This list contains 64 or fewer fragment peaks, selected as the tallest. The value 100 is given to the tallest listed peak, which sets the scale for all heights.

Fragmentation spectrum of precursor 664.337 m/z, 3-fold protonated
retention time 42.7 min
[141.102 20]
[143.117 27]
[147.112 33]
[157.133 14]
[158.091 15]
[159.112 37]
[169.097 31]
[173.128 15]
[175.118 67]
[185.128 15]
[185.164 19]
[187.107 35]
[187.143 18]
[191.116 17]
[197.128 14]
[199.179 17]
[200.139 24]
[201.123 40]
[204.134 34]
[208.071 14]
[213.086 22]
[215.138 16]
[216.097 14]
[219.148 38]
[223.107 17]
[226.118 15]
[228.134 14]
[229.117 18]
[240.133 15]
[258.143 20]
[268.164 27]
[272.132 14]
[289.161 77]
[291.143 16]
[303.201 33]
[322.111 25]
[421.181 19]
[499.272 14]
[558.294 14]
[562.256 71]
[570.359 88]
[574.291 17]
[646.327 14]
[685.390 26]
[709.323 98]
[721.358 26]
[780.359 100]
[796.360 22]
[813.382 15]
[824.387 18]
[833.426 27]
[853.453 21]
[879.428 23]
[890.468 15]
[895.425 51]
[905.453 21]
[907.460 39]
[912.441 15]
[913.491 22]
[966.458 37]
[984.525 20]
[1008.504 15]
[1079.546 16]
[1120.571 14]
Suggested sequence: FVGHEKDVLSVAFSADNR
Est. probability: 99%
Chemical formula: C88H135N25O28; Intensity explained: 39%; Cleavages seen: 9 of 17; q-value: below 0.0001; Neutral mass: 1989.989 Da; Order not fixed by the main ion series: F1-D7, S14-D16
Assignments: 158.091 y1-NH3+ | 175.118 y1+ | 219.148 a2+ | 240.133 internal-SVA-H2O | 258.143 internal-SVA | 272.132 y2-NH3+ | 289.161 y2+ | 562.256 y5+ | 709.323 y6+ | 780.359 y7+ | 796.360 b7-NH3+ | 813.382 b7+ | 879.428 y8+ | 895.425 b8-NH3+ | 966.458 y9+ | 1008.504 b9-NH3+ | 1079.546 y10+

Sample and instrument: Derived from Phaeodactylum tricornutum. Conditions of this sample: material: cells. Digestion protease: trypsin. For these measurements the instrument was Q Exactive Plus.